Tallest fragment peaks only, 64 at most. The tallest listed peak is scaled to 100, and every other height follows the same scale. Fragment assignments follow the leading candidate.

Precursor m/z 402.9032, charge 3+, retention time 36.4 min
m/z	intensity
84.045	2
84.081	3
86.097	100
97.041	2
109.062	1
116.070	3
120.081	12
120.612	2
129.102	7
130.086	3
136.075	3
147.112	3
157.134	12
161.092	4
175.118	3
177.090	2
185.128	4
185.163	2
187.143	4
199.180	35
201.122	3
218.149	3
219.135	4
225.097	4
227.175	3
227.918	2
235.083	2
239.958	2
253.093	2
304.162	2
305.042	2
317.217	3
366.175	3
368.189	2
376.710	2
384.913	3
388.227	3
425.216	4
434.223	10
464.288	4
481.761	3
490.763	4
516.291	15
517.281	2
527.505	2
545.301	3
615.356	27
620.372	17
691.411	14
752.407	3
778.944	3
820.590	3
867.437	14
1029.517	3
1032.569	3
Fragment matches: 175.118 = y1 +R, 388.227 = y3 +VN, 516.291 = y4 +Q, 615.356 = y5 +V, 752.407 = y6 +H, 376.710 = y6(2+), 867.437 = y7 +N(+0.98), 434.223 = y7(2+), 490.763 = y8(2+) +I, 227.175 = b2 +LI, 691.411 = b6, 1032.569 = b9 +QVN, 199.180 = a2, 225.097 = internal N(+0.98)H-CO, 253.093 = internal N(+0.98)H, 366.175 = internal IN(+0.98)H, 84.045 = Q-NH3 immonium, 86.097 = L/I immonium
Leading candidate: LIIN(+0.98)HVQVNR
Match confidence: near certain
Not ruled out: -
Precursor error: -0.2 ppm
Intensity explained: 64%
Bond coverage: 7 of 9
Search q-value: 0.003

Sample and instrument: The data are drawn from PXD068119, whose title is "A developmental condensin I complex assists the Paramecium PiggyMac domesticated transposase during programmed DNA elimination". Sampled organism(s): Paramecium tetraurelia. Digestion was done with trypsin. Data acquired on timsTOF Pro 2.